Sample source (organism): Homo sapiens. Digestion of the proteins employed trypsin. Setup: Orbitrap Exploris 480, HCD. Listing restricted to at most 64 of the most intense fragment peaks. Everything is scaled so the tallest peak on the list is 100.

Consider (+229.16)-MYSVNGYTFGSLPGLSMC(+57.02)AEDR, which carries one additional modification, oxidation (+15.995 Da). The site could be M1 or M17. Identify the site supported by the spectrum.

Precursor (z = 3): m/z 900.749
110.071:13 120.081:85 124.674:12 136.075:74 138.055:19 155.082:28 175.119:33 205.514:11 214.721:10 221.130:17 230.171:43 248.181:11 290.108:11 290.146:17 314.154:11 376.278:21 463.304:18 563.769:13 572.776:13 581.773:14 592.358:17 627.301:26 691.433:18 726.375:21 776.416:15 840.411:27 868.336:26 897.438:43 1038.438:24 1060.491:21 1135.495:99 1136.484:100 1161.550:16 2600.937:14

The peptide is (+229.16)-M(+15.99)YSVNGYTFGSLPGLSMC(+57.02)AEDR, with the modification on M1. Take b5 at 840.411, b6 at 897.438 and y10 at 1135.495: this evidence fits M1 and not M17.

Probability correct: 99%
Annotated peaks: y10 1135.495 | immonium F 120.081 | immonium Y 136.075 | tag ion 230.171 | b6 897.438 | y1 175.119 | internal PG 155.082 | b5 840.411 | y7 868.336 | b3 627.301 | y9 1038.438 | b4 726.375 | b7 1060.491 | y2 290.146 | b8 1161.550 | b5-CH4SO 776.416